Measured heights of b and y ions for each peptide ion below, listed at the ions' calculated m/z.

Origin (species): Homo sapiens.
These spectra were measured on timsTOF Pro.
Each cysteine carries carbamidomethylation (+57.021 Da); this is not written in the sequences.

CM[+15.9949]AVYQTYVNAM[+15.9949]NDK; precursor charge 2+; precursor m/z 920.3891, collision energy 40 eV
308.073,100 <b2>
376.183,52 <y3>
379.110,87 <b3>
478.179,75 <b4>
523.218,45 <y4>
594.255,18 <y5>
641.242,30 <b5>
708.298,34 <y6>
769.301,36 <b6>
807.367,41 <y7>
870.348,32 <b7>
970.430,33 <y8>
1071.478,26 <y9>
1132.480,9 <b9>
1199.536,54 <y10>
1362.599,7 <y11>
1461.668,42 <y12>

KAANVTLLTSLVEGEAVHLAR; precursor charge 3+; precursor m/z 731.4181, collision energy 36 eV
246.156,33 <y2>
271.176,28 <b3>
298.187,26 <y5^2>
359.240,35 <y3>
385.219,20 <b4>
398.227,35 <y7^2>
406.255,100 <b8^2>
426.738,25 <y8^2>
456.779,56 <b9^2>
484.288,41 <b5>
491.259,84 <y9^2>
496.299,82 <y4>
500.295,41 <b10^2>
540.793,38 <y10^2>
556.837,45 <b11^2>
585.336,49 <b6>
595.367,41 <y5>
597.336,40 <y11^2>
606.372,38 <b12^2>
640.852,31 <y12^2>
666.405,38 <y6>
691.375,39 <y13^2>
698.420,60 <b7>
699.404,27 <b14^2>
747.917,25 <y14^2>
795.447,37 <y7>
804.459,26 <y15^2>
811.504,60 <b8>
852.469,73 <y8>
854.983,16 <y16^2>
904.517,43 <y17^2>
912.551,7 <b9>
961.539,37 <y18^2>
974.049,30 <b19^2>
981.511,70 <y9>
997.057,16 <y19^2>
999.583,13 <b10>
1032.576,31 <y20^2>
1080.580,32 <y10>
1112.667,30 <b11>
1193.664,11 <y11>
1211.736,22 <b12>
1280.696,7 <y12>
1340.778,21 <b13>
1381.743,21 <y13>

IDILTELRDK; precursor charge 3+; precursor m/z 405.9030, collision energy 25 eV
229.118,52 <b2>
262.140,37 <y2>
381.211,31 <y6^2>
418.241,44 <y3>
437.753,33 <y7^2>
531.325,84 <y4>
660.367,52 <y5>
761.415,100 <y6>
874.499,49 <y7>